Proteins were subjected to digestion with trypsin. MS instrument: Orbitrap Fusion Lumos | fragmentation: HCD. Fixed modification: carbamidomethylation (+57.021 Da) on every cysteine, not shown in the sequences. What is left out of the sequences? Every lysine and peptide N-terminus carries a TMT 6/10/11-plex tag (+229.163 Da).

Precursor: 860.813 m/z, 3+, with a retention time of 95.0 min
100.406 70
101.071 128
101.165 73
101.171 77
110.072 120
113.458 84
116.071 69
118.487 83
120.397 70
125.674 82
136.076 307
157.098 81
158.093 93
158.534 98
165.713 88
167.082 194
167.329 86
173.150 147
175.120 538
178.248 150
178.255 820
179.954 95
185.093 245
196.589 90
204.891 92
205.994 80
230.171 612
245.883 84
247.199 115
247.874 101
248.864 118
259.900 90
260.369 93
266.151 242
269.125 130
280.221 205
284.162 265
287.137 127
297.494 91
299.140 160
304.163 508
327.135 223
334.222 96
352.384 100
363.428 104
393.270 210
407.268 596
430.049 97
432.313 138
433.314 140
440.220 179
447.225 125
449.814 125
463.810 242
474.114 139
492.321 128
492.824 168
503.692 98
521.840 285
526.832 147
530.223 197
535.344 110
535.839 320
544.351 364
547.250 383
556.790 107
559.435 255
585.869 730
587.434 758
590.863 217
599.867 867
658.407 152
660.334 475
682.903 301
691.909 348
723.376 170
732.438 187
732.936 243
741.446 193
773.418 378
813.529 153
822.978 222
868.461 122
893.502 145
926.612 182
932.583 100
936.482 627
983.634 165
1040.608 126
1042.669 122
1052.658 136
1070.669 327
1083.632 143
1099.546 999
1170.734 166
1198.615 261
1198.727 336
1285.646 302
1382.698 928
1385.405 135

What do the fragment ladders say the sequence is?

Given a precursor m/z of 860.813 and a charge of 3+, the neutral mass equals 2579.417 Da.

y series from the C-terminal end, starting value H2O + H+ (19.018):
y1 175.120: +156.102 = R
y2 304.163: +129.043 = E
y? 547.250: +243.087 = possibly D + Q, or E + N, or G + W (order not shown)
y? 660.334: +113.084 = L/I
y? 773.418: +113.084 = L/I
y? 936.482: +163.064 = Y
y? 1099.546: +163.064 = Y
y? 1198.615: +99.069 = V
y? 1285.646: +87.031 = S
y? 1382.698: +97.052 = P
Delta (MH+ - last y): 1197.73 = residues not identified by this step

Here is the b series, read from the N-terminus and starting from a proton (1.007):
b1 587.434: +586.427 = K(+229.16) with the terminal +229.16
b3 813.529: +226.095 = possibly E + P (order not shown)
b4 926.612: +113.083 = L/I
b5 983.634: +57.022 = G
b6 1070.669: +87.035 = S
b7 1198.727: +128.058 = Q

The steps fix K[226.095]LGSQPSVYYLL[243.087]ER, where a mass stands for residues that they leave open. Each L may be isoleucine.

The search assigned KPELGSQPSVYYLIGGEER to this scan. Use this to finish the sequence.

226.095 Da is PE, whose residues add up to 226.095.
243.087 Da is GGE, whose residues add up to 243.086.
Whole peptide: calculated 2579.400 Da, measured 2579.417.

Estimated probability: 0.99
Assignments: immonium Q = 101.071 | immonium Y = 136.076 | int(PS-28) = 157.098 | y1-17 = 158.093 | int(PS-18) = 167.082 | y1 = 175.120 | int(PS) = 185.093 | whole tag = 230.171 | int(PSV-18) = 266.151 | int(PSV) = 284.162 | y2-17 = 287.137 | int(YY-28) = 299.140 | y2 = 304.163 | int(YY) = 327.135 | b3^2 = 407.268 | int(YYL) = 440.220 | int(PSVY) = 447.225 | b4^2 = 463.810 | b5^2 = 492.321 | b6-18^2 = 526.832 | y5-17 = 530.223 | b6^2 = 535.839 | y5 = 547.250 | a1 = 559.435 | b1 = 587.434 | b7-18^2 = 590.863 | b7^2 = 599.867 | y6 = 660.334 | b9-18^2 = 682.903 | b9^2 = 691.909 | int(PSVYYL) = 723.376 | b10-18^2 = 732.438 | b10-17^2 = 732.936 | b10^2 = 741.446 | y7 = 773.418 | b3 = 813.529 | b11^2 = 822.978 | b4 = 926.612 | y8 = 936.482 | b5 = 983.634 | a6 = 1042.669 | b6-18 = 1052.658 | b6 = 1070.669 | y9 = 1099.546 | a7 = 1170.734 | y10 = 1198.615 | b7 = 1198.727 | y11 = 1285.646 | y12 = 1382.698